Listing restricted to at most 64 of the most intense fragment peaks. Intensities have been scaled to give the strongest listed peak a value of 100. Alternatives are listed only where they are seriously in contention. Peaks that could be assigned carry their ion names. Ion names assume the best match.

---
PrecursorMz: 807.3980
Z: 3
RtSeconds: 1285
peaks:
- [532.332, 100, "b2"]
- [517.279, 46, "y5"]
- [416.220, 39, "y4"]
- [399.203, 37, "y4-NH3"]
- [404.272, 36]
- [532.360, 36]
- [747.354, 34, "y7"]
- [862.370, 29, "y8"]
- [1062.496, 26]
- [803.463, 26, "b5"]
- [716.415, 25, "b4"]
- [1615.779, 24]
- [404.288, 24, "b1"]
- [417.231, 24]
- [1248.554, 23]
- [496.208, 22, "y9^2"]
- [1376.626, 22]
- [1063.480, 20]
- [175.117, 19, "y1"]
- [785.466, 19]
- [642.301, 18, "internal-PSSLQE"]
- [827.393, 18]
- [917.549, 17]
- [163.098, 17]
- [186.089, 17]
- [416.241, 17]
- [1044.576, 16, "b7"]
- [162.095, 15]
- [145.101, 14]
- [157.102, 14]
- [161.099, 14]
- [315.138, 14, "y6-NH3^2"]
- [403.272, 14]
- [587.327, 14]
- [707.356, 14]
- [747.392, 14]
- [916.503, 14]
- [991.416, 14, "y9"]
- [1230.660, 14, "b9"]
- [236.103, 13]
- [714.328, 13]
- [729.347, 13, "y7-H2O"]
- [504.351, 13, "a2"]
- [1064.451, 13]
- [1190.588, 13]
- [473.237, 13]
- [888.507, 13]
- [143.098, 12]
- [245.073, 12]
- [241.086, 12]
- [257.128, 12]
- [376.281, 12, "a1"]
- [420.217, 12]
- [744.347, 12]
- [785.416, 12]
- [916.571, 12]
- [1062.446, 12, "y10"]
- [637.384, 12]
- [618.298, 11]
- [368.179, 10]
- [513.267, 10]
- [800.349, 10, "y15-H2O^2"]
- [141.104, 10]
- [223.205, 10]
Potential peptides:
  [iTRAQ8plex]-VQPSSLQEGQAEDTETPGSR	confident
Formula: C92[13C]7H162N29[15N]O40
Calculated monoisotopic mass: 2419.1770 Da
Error: -2.0 ppm
Explained intensity: 44%
Source protein: Autophagy related 2A (ATG2A, A0ABI8AQV9)
Residues: 1655-1674
Protein's organism: Felis catus
Observed mass: 2419.172 Da

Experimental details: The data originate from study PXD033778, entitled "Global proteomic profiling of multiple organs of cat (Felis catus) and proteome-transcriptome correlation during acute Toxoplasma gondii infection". Sample: Felis catus. Cats were orally infected with Toxoplasma gondii PRU cysts or given PBS, and six organs were harvested on day 7 post-infection. iTRAQ 8-plex proteomics compared infected and control cats in each organ. Sample conditions: time: 7 days post-infection. The protease used was trypsin. Acquisition was done on TripleTOF 5600.